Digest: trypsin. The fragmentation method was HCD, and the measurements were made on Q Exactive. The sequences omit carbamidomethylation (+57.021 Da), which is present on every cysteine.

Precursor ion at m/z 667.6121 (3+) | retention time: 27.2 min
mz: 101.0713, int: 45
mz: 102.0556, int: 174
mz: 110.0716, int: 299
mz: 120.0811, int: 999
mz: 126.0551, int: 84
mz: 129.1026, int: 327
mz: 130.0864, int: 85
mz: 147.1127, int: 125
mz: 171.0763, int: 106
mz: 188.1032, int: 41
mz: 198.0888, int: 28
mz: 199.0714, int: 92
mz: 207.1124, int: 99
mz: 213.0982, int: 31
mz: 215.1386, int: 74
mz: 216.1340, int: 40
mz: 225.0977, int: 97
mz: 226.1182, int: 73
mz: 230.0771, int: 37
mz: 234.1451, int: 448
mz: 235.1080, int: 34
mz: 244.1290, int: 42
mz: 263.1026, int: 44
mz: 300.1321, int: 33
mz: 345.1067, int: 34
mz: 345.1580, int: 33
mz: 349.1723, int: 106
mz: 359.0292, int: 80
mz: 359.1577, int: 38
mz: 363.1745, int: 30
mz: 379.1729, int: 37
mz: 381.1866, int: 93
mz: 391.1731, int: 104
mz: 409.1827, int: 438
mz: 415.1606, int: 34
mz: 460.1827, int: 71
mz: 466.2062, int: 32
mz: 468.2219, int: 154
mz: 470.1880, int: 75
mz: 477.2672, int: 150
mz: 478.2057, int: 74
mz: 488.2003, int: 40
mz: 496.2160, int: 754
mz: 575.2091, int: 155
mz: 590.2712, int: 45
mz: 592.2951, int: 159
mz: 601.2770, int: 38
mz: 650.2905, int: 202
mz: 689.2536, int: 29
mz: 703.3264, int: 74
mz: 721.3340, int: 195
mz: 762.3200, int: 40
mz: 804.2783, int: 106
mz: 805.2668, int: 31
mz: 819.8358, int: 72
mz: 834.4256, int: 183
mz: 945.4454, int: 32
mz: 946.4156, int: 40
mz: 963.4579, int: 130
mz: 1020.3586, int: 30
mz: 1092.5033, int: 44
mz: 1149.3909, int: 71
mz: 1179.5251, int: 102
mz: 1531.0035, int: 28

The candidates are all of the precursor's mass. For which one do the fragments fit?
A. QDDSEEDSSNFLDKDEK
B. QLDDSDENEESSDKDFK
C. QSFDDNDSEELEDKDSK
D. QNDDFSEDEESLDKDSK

The answer is C. Match counts for b and y ions: 1 for A, 1 for B, 13 for C and 5 for D.

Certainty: 99%
Peak assignments: 101.0713 -> a1 | 102.0556 -> imm. E | 120.0811 -> imm. F | 129.1026 -> y1-18 | 130.0864 -> y1-17 | 147.1127 -> y1 | 188.1032 -> a2 | 198.0888 -> b2-18 | 199.0714 -> b2-17 | 207.1124 -> int SF-28 | 216.1340 -> y2-18 | 230.0771 -> int DN | 234.1451 -> y2 | 235.1080 -> int SF | 244.1290 -> int DK | 263.1026 -> int FD | 345.1067 -> int DDN | 345.1580 -> b3-18 | 349.1723 -> y3 | 359.1577 -> int DKD | 460.1827 -> b4-18 | 477.2672 -> y4 | 488.2003 -> int EDKD | 575.2091 -> b5-18 | 590.2712 -> y10^2 | 592.2951 -> y5 | 689.2536 -> b6-18 | 703.3264 -> y6-18 | 721.3340 -> y6 | 762.3200 -> y13^2 | 804.2783 -> b7-18 | 805.2668 -> b7-17 | 819.8358 -> y14^2 | 834.4256 -> y7 | 945.4454 -> y8-18 | 963.4579 -> y8 | 1020.3586 -> b9-18 | 1092.5033 -> y9 | 1149.3909 -> b10-18 | 1179.5251 -> y10